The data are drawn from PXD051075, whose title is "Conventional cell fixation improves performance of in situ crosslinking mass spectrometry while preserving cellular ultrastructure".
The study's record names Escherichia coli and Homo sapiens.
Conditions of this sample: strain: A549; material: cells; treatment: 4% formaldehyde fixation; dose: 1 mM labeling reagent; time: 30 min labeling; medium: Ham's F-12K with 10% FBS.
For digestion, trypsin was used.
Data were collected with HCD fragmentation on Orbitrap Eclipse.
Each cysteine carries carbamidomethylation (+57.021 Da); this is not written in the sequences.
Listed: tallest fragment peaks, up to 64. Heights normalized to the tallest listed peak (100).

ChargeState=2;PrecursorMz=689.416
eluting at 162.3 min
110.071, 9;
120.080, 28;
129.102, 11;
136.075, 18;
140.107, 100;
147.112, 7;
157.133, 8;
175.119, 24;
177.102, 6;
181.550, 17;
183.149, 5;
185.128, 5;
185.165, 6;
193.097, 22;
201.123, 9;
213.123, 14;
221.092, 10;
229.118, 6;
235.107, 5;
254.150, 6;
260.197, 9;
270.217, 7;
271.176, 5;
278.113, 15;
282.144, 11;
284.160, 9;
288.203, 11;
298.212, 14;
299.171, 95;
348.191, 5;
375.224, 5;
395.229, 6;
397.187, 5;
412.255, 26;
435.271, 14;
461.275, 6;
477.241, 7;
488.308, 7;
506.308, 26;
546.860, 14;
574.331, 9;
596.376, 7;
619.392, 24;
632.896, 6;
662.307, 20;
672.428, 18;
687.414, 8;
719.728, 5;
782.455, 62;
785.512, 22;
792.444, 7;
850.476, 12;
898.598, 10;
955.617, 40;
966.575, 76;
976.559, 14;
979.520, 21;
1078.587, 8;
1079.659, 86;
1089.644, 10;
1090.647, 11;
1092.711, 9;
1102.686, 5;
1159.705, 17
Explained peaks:
175.12 → y1 +R
288.20 → y2 +L
435.27 → y3 +F
506.31 → y4 +A
619.39 → y5 +L
782.46 → y6 +Y
966.58 → y7 +K(+56.03)
1079.66 → y8 +L
299.17 → b2 +NK(+56.03)
412.26 → b3 +L
596.38 → b4 +K(+56.03)
282.14 → b2-NH3
395.23 → b3-NH3
271.18 → a2
157.13 → int. LA-CO
185.13 → int. LA
270.22 → int. K(+56.03)L-CO
298.21 → int. K(+56.03)L
348.19 → int. K(+56.03)Y
461.28 → int. LK(+56.03)Y
120.08 → imm. F
136.08 → imm. Y
Peptide matches:
#1 NK(+56.03)LK(+56.03)YLAFLR (very likely)
Molecular formula: C67H108N16O15
Calculated mass: 1376.8180 Da
Share of listed intensity explained: 50%
Bond coverage: 8 of 9
Taxon: Homo sapiens